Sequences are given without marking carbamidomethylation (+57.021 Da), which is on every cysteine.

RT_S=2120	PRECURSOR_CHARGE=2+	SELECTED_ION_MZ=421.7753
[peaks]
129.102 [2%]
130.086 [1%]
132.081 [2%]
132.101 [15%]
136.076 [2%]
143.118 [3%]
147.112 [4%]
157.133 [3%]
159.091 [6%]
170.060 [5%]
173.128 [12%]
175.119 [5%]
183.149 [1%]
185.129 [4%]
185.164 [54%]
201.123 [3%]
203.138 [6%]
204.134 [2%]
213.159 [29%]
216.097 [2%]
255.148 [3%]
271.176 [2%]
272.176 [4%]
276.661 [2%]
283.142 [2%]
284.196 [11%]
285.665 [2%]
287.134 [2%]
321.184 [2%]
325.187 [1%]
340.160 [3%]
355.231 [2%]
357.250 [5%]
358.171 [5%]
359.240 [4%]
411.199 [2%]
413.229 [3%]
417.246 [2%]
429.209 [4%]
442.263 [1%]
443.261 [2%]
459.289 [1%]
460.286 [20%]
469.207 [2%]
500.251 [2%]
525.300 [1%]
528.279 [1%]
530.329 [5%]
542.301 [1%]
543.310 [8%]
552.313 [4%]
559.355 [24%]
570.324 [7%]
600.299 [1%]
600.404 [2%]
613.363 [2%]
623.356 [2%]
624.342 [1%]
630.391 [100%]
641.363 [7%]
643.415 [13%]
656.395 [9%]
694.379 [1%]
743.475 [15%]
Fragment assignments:
  175.119 y1 +R
  359.240 y3 +AI
  460.286 y4 +T
  559.355 y5 +V
  630.391 y6 +A
  743.475 y7 +L
  213.159 b2 +VL
  284.196 b3 +A
  271.176 y2-NH3
  443.261 y4-NH3
  613.363 y6-NH3
  185.164 a2
  157.133 int LA-CO
  173.128 int VT-CO
  185.129 int LA
  201.123 int VT
Assignment: VLAVTAIR (90%)
Chemical formula: C38H71N11O10; Calculated mass: 841.5385 Da; Matched intensity: 64%; Cleavages seen: 6 of 7; Residues whose order the peaks leave open: A6-I7

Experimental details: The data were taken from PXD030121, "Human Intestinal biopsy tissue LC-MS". Taxon: Homo sapiens. Experimental condition: material: colon biopsy tissue; clinical group: severe ulcerative colitis; treatment: none (no infliximab history). The sample was digested using trypsin. Instrument: Orbitrap Exploris 480, HCD.